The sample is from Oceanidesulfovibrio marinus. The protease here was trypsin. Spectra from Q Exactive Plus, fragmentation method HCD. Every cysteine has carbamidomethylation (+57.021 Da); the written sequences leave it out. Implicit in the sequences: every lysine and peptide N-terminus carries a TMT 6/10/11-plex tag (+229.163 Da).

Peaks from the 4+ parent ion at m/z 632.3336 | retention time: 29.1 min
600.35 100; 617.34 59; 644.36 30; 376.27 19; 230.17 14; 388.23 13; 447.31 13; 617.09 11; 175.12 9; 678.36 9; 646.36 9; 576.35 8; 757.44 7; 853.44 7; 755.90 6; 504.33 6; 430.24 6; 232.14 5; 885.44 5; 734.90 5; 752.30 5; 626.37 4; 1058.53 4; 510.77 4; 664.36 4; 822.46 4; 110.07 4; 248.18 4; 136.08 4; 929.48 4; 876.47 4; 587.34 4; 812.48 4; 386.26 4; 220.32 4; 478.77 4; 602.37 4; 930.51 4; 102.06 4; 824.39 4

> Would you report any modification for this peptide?
Yes - oxidation on M15.

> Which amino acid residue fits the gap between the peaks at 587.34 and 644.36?
They sit 57.02 apart, and that matches glycine (G) (residue mass 57.02).

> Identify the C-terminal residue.
K, that is, lysine.

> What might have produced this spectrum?
GVSGGGLGDEIKDCM[+15.9949]EAK
Match confidence: very strong

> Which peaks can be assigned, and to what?
376.27 → y(1) +K
447.31 → y(2) +A
576.35 → y(3) +E
678.36 → y(7)++
734.90 → y(8)++ +I
885.44 → y(11)++ +GDE
386.26 → b(2) +GV
587.34 → b(5) +SGG
644.36 → b(6) +G
757.44 → b(7) +L
929.48 → b(9) +GD
1058.53 → b(10) +E
822.46 → b(13)++ +IKD
646.36 → y(7)-CH4SO++
853.44 → y(11)-CH4SO++
102.06 → immonium E
230.17 → whole tag

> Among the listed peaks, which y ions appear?
y1, y2, y3, y7, y8 and y11.

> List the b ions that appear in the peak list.
b2, b5, b6, b7, b9, b10 and b13.

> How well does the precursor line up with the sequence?
The theoretical m/z is 632.3341, which gives an error of -0.8 ppm.